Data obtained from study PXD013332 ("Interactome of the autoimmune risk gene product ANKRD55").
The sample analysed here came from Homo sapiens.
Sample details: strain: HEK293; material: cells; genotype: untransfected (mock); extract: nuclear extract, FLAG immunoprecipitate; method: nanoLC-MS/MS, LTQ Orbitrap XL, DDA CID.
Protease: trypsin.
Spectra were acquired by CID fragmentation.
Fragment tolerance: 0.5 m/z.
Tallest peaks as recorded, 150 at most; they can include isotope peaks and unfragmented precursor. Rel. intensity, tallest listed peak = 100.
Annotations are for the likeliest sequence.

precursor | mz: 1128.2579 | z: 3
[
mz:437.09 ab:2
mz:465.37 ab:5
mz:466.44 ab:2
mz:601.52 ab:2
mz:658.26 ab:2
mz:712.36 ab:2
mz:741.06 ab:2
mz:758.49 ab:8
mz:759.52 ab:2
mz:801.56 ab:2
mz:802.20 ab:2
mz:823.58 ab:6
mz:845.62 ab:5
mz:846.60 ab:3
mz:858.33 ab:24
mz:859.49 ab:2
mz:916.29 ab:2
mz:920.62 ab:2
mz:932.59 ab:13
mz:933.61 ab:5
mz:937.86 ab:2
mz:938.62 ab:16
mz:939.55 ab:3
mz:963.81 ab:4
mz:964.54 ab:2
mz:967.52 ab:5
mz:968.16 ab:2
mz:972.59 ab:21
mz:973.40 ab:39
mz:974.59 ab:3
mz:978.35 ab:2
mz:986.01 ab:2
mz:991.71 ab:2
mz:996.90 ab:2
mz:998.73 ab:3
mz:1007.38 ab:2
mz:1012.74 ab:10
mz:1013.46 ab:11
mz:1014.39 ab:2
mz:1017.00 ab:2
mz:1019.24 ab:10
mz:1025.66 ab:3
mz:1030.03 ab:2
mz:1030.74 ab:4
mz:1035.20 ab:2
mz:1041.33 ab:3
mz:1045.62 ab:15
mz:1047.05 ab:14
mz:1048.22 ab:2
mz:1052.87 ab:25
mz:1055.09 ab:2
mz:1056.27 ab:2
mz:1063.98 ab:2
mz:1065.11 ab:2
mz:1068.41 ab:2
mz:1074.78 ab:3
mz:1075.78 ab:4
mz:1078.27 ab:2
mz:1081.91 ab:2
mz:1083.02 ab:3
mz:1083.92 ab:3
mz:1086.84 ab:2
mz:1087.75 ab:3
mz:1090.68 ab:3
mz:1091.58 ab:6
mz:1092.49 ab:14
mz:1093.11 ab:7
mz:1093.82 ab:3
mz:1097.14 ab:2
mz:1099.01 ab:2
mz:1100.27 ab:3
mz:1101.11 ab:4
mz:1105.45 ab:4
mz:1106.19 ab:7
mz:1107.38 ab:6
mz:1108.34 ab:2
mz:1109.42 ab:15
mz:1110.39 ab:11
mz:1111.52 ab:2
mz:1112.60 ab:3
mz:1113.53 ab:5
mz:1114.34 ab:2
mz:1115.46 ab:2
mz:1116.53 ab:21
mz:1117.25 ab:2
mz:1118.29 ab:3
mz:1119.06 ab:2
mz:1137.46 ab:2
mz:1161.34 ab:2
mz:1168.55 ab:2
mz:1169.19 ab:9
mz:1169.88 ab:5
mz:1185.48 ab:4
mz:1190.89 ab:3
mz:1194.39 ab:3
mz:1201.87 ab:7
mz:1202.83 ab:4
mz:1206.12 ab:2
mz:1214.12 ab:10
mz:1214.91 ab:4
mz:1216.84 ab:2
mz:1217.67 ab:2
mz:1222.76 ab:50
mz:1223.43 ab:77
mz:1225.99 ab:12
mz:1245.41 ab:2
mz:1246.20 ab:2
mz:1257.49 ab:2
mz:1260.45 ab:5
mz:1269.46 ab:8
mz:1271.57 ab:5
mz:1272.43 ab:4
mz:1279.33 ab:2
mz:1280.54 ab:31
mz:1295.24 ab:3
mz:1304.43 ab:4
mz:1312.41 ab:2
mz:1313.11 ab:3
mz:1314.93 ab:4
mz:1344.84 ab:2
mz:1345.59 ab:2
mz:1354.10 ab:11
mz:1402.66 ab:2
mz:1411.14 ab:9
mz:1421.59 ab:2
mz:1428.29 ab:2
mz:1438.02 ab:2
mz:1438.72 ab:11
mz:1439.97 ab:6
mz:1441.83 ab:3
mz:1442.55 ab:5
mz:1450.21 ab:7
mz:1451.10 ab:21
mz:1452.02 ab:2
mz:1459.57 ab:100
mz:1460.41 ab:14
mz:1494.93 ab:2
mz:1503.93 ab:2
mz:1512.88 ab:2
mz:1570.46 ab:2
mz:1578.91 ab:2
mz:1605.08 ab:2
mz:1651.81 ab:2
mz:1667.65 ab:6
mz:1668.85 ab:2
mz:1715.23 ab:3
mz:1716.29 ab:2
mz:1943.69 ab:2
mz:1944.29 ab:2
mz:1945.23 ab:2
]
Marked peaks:
m/z 758.49: y7
m/z 845.62: y8
m/z 932.59: y9
m/z 1045.62: y10
m/z 973.40: y17 2+
m/z 1087.75: y19 2+
m/z 1223.43: y22 2+
m/z 1280.54: y23 2+
m/z 1354.10: y24 2+
m/z 1411.14: y25 2+
m/z 1459.57: y26 2+
m/z 1019.24: y27 3+
m/z 1052.87: y28 3+
m/z 465.37: b4
m/z 823.58: b7
m/z 1225.99: b21 2+
m/z 1269.46: b22 2+
m/z 1047.05: y28-H2O 3+
m/z 1091.58: b10-NH3
m/z 1438.72: b26-H2O 2+
m/z 1451.10: y26-H2O 2+ or y26-NH3 2+
m/z 466.44: b4 iso1
m/z 759.52: y7 iso1
m/z 846.60: y8 iso1
m/z 933.61: y9 iso1
Assignment: IITHPNFNGNTLDND(cam)IM(ox)LIKLSSPATLNSR
Match probability: 0.25
Close rivals: IITHPNFNGNTLDNDIM(ox)LIK(cam)LSSPATLNSR - 0.10; something unlisted - 0.65
Same sequence; the site is what is uncertain.
Observed mass: 3381.752 Da